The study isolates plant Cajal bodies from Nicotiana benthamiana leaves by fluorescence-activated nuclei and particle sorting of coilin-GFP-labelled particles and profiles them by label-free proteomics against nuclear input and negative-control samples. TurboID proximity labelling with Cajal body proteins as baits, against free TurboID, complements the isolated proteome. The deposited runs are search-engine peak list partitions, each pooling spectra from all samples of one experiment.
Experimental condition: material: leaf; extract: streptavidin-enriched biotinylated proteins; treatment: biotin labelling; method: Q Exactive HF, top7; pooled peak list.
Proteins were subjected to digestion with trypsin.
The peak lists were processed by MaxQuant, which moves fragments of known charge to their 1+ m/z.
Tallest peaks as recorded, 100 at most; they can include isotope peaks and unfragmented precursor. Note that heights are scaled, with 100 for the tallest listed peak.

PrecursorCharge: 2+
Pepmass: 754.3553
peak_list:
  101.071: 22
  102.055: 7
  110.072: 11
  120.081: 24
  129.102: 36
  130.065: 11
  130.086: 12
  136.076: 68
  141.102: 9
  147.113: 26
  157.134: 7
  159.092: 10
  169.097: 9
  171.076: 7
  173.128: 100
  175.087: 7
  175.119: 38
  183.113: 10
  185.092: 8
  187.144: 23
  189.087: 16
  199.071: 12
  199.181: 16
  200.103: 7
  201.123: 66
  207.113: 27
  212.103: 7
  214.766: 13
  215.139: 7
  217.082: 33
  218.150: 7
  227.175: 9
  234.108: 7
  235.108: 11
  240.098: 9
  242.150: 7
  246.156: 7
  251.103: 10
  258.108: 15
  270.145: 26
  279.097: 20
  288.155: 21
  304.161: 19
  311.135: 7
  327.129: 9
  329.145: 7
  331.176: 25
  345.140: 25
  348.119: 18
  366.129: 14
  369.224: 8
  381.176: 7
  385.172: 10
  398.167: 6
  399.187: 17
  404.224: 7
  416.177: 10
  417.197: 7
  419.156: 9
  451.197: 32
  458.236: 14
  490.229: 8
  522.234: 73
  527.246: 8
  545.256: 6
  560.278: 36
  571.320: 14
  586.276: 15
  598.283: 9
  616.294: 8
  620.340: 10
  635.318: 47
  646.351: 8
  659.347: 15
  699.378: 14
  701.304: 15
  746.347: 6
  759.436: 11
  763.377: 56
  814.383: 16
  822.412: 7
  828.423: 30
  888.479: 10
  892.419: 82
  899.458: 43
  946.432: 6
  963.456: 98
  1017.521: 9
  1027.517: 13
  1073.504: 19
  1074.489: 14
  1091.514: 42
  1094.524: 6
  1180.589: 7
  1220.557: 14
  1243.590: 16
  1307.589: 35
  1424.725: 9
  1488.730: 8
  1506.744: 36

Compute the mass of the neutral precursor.
1506.696 Da, where the mass equals 2 times (m/z − 1.00728).

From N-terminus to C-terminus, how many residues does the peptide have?
13 amino acid residues.

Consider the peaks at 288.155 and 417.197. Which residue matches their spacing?
That is a gap of 129.042, so it matches glutamate (E) (residue mass 129.043).

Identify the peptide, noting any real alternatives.
SLSEQAEQLAM[+15.9949]ER [99%]

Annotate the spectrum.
{"173.128": "a(2)", "963.456": "y(8)", "892.419": "y(7)", "522.234": "y(4)", "201.123": "b(2)", "763.377": "y(6)", "635.318": "y(5)", "899.458": "y(8)-CH4SO", "1091.514": "y(9)", "175.119": "y(1)", "1307.589": "y(11)", "217.082": "internal-SE", "451.197": "y(3)", "828.423": "y(7)-CH4SO", "270.145": "b(3)-H2O", "345.140": "internal-SEQ", "101.071": "imm(Q)", "288.155": "b(3)", "304.161": "y(2)", "1073.504": "y(9)-H2O", "348.119": "internal-AM[+15.9949]E", "399.187": "b(4)-H2O", "1243.590": "y(11)-CH4SO", "189.087": "internal-SE-CO", "258.108": "internal-EQ", "458.236": "y(4)-CH4SO", "571.320": "y(5)-CH4SO", "1074.489": "y(9)-NH3", "1220.557": "y(10)", "699.378": "y(6)-CH4SO", "1027.517": "y(9)-CH4SO", "199.071": "internal-SE-H2O", "183.113": "b(2)-H2O", "416.177": "internal-SEQA", "598.283": "b(6)-H2O", "240.098": "internal-EQ-H2O", "327.129": "internal-SEQ-H2O", "616.294": "b(6)", "527.246": "b(5)-H2O", "102.055": "imm(E)", "242.150": "internal-QL", "329.145": "internal-EQA", "417.197": "b(4)", "311.135": "internal-EQA-H2O", "200.103": "internal-QA", "746.347": "y(6)-NH3", "545.256": "b(5)", "946.432": "y(8)-NH3"}